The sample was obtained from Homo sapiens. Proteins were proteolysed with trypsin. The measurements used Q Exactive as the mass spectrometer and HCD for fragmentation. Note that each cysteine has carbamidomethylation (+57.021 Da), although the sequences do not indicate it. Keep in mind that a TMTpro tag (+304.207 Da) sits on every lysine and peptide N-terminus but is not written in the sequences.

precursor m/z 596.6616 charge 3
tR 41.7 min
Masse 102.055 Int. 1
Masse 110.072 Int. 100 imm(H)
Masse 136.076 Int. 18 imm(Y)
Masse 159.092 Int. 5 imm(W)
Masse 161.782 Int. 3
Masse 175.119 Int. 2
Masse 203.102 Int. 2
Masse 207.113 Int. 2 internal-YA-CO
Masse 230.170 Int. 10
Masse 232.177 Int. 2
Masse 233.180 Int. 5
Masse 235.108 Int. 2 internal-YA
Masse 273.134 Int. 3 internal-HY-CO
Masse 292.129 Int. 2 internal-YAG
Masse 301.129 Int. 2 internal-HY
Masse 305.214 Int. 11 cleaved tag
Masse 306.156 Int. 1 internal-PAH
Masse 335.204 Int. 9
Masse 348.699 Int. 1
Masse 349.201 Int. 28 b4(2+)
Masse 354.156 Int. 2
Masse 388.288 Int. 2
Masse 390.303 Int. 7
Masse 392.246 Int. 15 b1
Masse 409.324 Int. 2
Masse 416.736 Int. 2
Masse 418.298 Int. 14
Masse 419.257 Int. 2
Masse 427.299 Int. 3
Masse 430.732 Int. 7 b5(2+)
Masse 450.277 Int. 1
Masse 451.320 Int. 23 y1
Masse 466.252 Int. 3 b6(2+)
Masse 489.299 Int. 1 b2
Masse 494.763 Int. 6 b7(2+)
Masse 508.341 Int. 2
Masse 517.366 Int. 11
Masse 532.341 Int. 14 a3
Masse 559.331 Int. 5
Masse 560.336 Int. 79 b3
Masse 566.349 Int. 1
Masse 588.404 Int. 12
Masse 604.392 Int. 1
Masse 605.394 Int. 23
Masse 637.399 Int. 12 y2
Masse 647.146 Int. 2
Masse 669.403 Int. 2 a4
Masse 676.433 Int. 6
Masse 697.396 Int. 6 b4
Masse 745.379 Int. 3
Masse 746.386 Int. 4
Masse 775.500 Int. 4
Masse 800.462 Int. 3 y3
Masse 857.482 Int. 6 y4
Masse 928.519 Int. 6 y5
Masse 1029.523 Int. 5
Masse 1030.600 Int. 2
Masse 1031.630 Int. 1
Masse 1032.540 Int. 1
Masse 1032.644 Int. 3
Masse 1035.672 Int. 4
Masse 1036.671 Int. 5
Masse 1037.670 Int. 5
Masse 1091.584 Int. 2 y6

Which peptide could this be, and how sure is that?
SPAHYAGYWK [99%]

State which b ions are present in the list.
b1, b2, b3, b4, b5, b6 and b7.

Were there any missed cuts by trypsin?
None were missed.

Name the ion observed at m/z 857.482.
Ion: y4. m/z: 857.482. Corresponds to the last 4 residues (GYWK), charge 1+.